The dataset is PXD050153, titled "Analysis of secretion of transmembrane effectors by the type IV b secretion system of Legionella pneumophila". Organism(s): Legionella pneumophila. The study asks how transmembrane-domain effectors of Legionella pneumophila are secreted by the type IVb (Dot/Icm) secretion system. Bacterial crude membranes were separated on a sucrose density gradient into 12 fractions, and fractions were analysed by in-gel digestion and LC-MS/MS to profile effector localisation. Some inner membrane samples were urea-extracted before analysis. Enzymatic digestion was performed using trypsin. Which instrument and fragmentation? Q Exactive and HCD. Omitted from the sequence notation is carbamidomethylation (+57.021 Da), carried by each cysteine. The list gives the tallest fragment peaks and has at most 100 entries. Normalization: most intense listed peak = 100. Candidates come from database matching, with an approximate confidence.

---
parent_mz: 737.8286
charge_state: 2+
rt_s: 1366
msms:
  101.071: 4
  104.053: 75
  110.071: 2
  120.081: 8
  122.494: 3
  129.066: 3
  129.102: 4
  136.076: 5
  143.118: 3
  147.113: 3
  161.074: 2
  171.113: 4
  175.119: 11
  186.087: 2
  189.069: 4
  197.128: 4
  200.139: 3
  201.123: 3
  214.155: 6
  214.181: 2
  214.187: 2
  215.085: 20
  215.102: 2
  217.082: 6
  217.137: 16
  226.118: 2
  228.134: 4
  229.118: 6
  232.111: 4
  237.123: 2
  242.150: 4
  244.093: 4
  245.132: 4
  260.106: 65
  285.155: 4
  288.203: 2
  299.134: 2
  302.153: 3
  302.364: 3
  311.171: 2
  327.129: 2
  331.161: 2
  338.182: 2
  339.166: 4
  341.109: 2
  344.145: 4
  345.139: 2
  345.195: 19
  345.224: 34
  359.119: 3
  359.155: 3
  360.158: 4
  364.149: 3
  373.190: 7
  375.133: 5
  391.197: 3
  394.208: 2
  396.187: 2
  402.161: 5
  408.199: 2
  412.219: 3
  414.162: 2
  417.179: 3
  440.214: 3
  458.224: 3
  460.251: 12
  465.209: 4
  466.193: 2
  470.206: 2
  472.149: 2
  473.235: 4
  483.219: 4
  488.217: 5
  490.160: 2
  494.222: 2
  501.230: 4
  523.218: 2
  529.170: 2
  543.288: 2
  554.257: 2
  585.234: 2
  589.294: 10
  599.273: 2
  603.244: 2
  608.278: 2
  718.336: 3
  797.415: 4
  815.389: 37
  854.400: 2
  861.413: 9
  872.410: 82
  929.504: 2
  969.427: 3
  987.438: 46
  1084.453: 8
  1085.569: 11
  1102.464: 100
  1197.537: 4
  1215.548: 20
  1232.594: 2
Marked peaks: 101.071 (a2); 104.053 (immonium M); 129.066 (b2); 143.118 (GL-CO internal); 161.074 (GM-CO internal); 171.113 (GL internal); 175.119 (y1); 189.069 (GM internal); 201.123 (ID-CO internal); 217.137 (MI-CO internal); 229.118 (ID internal); 232.111 (a3); 245.132 (MI internal); 260.106 (b3); 288.203 (y2); 302.153 (GMI internal); 344.145 (IDD internal); 345.195 (a4); 345.224 (y3); 360.158 (MID internal); 373.190 (b4); 408.199 (y7^2); 417.179 (GMID internal); 460.251 (y4); 470.206 (b5-H2O); 488.217 (b5); 494.222 (y9^2); 585.234 (b6-H2O); 589.294 (y5); 599.273 (y11-H2O^2); 603.244 (b6); 608.278 (y11^2); 718.336 (y6); 815.389 (y7); 854.400 (y8-H2O); 872.410 (y8); 969.427 (y9-H2O); 987.438 (y9); 1084.453 (y10-H2O); 1102.464 (y10); 1197.537 (y11-H2O); 1215.548 (y11)
Best match: AGMIDDGPEEDGLR
Confidence: 99%
PTMs: none; Chemical formula: C59H95N17O25S; Calculated mass: 1473.6406 Da; Precursor error: +1.4 ppm; Matched intensity: 75%; Cleavages seen: 12 of 13; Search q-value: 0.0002; Precursor neutral mass: 1473.643 Da; Order not shown by the fragments: A1-G2